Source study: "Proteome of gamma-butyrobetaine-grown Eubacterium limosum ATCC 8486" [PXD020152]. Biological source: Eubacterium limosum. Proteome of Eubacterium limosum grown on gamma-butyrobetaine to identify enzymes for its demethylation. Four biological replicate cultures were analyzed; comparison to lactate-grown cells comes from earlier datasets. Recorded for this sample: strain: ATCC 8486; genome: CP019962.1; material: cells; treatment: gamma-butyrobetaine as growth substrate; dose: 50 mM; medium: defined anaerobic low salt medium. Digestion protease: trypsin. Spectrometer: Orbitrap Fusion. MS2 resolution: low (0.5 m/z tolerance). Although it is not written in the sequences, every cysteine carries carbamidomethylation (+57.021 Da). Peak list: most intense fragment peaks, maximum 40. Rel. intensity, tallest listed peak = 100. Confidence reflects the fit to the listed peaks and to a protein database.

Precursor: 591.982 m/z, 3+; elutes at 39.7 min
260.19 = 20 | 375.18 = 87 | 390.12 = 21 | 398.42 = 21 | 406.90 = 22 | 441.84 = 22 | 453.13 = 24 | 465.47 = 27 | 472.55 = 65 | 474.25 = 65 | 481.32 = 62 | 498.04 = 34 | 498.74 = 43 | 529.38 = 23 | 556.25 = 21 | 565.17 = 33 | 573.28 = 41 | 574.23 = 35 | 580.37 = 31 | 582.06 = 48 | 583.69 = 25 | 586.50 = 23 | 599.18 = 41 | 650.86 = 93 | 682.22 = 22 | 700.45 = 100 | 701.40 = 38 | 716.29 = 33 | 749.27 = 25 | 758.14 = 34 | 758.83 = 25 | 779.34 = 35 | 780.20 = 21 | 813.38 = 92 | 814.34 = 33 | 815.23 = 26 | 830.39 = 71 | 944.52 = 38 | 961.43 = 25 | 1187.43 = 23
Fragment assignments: 700.45 (b12²⁺ or b6), 650.86 (b11²⁺), 813.38 (b7), 375.18 (y3), 830.39 (y7), 472.55 (b8²⁺), 474.25 (y4), 481.32 (y8²⁺), 599.18 (b5), 944.52 (b8), 758.14 (b13²⁺), 716.29 (y6), 749.27 (b13-H2O²⁺ or b13-NH3²⁺), 961.43 (y8), 453.13 (b4-NH3), 1187.43 (b10), 682.22 (b6-H2O), 406.90 (y7-H2O²⁺ or b7²⁺), 398.42 (b7-H2O²⁺), 260.19 (y2)
Call: LQIDETLMNELVDLK
Conf.: very strong, 99%
Modifications: none
Formula: C77H132N18O27S
Monoisotopic mass: 1772.9230 Da
Cleavages seen: 8 of 14
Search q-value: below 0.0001
Organism: Eubacterium limosum
Precursor neutral mass: 1772.924 Da
Order not fixed by the main ion series: L1-E5, T6-L7, L14-K15